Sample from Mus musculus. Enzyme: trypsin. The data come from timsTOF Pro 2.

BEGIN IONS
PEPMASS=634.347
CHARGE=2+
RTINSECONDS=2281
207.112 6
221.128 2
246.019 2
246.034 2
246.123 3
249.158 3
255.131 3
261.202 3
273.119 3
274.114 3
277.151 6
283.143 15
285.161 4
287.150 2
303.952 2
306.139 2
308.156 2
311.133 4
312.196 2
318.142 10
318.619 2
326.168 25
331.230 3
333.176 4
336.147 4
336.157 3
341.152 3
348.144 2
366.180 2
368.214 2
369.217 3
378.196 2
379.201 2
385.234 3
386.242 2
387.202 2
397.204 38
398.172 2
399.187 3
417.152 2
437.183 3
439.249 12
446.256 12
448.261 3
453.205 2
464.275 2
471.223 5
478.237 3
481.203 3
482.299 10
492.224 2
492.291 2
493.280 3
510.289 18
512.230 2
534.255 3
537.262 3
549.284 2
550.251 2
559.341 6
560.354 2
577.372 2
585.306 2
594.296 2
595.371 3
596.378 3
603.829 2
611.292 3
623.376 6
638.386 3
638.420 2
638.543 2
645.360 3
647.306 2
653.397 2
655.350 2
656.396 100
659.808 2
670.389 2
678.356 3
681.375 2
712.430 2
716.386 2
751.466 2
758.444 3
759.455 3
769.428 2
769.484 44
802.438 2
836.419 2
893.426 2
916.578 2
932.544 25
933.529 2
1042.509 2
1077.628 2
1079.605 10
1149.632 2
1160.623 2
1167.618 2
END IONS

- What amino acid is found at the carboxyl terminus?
  Lysine (K)

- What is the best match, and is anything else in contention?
  TSFYLPLDAIK
Match confidence: very strong, 99%

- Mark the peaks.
  331.230 = y3; 446.256 = y4; 559.341 = y5; 656.396 = y6; 769.484 = y7; 932.544 = y8; 1079.605 = y9; 336.157 = b3; 638.386 = y6-18; 751.466 = y7-18; 1149.632 = y10-17; 318.142 = b3-18; 481.203 = b4-18; 594.296 = b5-18; 308.156 = a3; 249.158 = int. YL-28; 277.151 = int. YL; 326.168 = int. PLD; 397.204 = int. PLDA; 398.172 = int. SFY; 510.289 = int. PLDAI

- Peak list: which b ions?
  b3.

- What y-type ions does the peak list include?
  y3, y4, y5, y6, y7, y8 and y9.

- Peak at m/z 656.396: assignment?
  The ion at m/z 656.396 is y6, corresponding to the last 6 residues (PLDAIK), charge 1+.